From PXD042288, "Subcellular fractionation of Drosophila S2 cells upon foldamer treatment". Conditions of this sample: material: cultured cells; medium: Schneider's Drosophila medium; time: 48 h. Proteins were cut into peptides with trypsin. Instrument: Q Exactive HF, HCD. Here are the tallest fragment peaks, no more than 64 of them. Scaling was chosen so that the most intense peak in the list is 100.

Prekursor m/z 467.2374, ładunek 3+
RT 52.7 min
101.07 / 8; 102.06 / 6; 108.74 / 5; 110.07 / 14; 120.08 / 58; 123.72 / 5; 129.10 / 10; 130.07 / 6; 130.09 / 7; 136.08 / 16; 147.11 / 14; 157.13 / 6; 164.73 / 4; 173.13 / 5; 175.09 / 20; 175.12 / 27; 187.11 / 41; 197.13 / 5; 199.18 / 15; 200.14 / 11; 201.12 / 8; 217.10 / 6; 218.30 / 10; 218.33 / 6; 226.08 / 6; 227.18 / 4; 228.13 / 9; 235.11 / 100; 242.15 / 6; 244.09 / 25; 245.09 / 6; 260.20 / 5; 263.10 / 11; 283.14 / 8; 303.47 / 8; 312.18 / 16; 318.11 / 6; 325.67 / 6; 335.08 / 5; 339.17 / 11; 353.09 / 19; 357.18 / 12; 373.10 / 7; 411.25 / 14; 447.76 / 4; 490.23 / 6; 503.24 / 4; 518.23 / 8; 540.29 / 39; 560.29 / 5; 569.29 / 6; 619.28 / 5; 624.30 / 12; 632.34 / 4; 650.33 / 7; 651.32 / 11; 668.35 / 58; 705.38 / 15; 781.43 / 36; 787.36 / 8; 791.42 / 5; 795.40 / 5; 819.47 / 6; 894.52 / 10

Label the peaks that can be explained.
mz,ion
101.07,immonium Q
102.06,immonium E
110.07,immonium H
120.08,immonium F
175.12,y1+
199.18,int. LL-CO
200.14,int. NL-CO
226.08,int. EN-H2O
227.18,int. LL
228.13,int. NL
235.11,a2+
242.15,int. LQ
244.09,int. EN
245.09,b2-H2O+
263.10,b2+
312.18,y2+
325.67,y5-H2O++
339.17,int. ENL-H2O
357.18,int. ENL
411.25,y3+
447.76,y7++
540.29,y4+
560.29,y9-H2O++
619.28,b5+
650.33,y5-H2O+
651.32,y5-NH3+
668.35,y5+
781.43,y6+
894.52,y7+

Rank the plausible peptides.
DFENLLQEVHR (secure, 99%)

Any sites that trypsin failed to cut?
Count: 0.

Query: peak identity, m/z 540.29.
m/z 540.29 = y4+; the last 4 residues (EVHR), charge 1+.

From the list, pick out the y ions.
y1, y2, y3, y4, y5, y6 and y7.

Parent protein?
Uncharacterized protein (CG9114, C5I7B3), residues 200 to 210; number of other genes with the same peptide: 1.